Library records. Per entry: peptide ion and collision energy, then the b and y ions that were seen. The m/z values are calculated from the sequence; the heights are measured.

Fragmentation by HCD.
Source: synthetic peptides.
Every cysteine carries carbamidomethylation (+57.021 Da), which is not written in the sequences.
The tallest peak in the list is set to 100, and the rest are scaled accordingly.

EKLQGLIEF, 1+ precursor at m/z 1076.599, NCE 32
258.145;54.3 <b2>
371.229;100.0 <b3>
499.287;29.3 <b4>
556.309;23.1 <b5>
669.393;65.8 <b6>
782.477;36.3 <b7>

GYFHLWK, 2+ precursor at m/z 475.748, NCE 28
147.113;100.0 <y1>
221.092;37.8 <b2>
333.192;42.3 <y2>
365.705;78.4 <y5^2>
446.276;26.3 <y3>
447.237;24.4 <y6^2>
583.335;52.1 <y4>
618.303;38.7 <b5>
730.404;94.1 <y5>
804.383;21.4 <b6>

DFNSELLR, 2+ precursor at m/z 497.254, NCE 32
175.119;17.0 <y1>
263.103;16.9 <b2>
288.203;10.4 <y2>
309.184;0.3 <y5^2>
366.206;0.3 <y6^2>
377.146;3.3 <b3>
401.287;22.2 <y3>
439.740;0.3 <y7^2>
464.178;1.1 <b4>
530.330;17.1 <y4>
593.220;0.3 <b5>
617.362;50.4 <y5>
731.405;100.0 <y6>
878.473;0.5 <y7>

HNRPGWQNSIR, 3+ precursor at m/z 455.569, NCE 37
175.119;85.0 <y1>
204.609;5.5 <b3^2>
252.109;10.8 <b2>
281.646;2.5 <b5^2>
288.203;100.0 <y2>
374.686;3.4 <b6^2>
375.235;7.6 <y3>
438.715;9.9 <b7^2>
479.249;11.7 <y8^2>
489.278;22.4 <y4>
495.736;8.1 <b8^2>
539.252;5.7 <b9^2>
557.299;15.0 <y9^2>
562.284;5.2 <b5>
614.321;61.9 <y10^2>
617.337;18.2 <y5>
748.364;3.0 <b6>
803.416;3.0 <y6>
860.437;6.4 <y7>
957.490;22.2 <y8>